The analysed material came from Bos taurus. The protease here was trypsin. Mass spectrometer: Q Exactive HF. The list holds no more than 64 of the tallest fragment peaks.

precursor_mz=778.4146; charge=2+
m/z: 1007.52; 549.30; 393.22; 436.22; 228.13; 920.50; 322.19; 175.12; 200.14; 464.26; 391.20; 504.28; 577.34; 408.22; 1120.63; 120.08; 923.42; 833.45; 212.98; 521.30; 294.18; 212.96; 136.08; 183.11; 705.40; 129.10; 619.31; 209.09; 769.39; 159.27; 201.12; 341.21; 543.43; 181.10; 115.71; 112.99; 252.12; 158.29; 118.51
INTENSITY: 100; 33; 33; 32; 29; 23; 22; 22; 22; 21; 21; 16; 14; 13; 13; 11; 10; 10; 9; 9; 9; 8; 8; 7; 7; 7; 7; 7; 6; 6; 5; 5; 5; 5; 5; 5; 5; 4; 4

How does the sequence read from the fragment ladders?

In neutral form, the 2+ precursor at m/z 778.4146 has a mass of 1554.815 Da.

Starting from water plus a proton (19.018), the y series reads from the C-terminus:
y1 175.12: +156.10 = R
y2 322.19: +147.07 = F
y3 393.22: +71.03 = A
y4 464.26: +71.04 = A
y5 577.34: +113.08 = L/I
y6 705.40: +128.06 = Q
y7 833.45: +128.05 = Q
y8 920.50: +87.05 = S
y9 1007.52: +87.02 = S
Last y ion to MH+: 548.30 = a stretch that the mass alone does not identify

b fragments, read from the N-terminus, starting with one proton (1.007):
b2 209.09: +208.08 = perhaps A + H (order unknown)
b4 436.22: +227.13 = perhaps A + R, or L/I + N, or Q + V (order unknown)
b5 549.30: +113.08 = L/I

Sequence with mass gaps: <gap 208.08><gap 227.13>LSSQQLAAFR. Mass does not tell L from I, so L stands for either.

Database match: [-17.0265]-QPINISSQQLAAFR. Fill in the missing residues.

The gap of 208.08 is [-17.0265]-QP, calculated 208.085.
The gap of 227.13 is IN, calculated 227.127.
Its calculated mass is 1554.815 Da, and the precursor gives 1554.815.

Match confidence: confident
Peak assignments: 175.12 (y1+); 322.19 (y2+); 393.22 (y3+); 464.26 (y4+); 577.34 (y5+); 705.40 (y6+); 833.45 (y7+); 920.50 (y8+); 1007.52 (y9+); 1120.63 (y10+); 209.09 (b2+); 436.22 (b4+); 549.30 (b5+); 619.31 (b6-NH3+); 181.10 (a2+); 294.18 (a3+); 408.22 (a4+); 521.30 (a5+); 183.11 (int(IS-H2O)); 200.14 (int(IN-CO)); 201.12 (int(IS)); 228.13 (int(IN)); 120.08 (immonium F)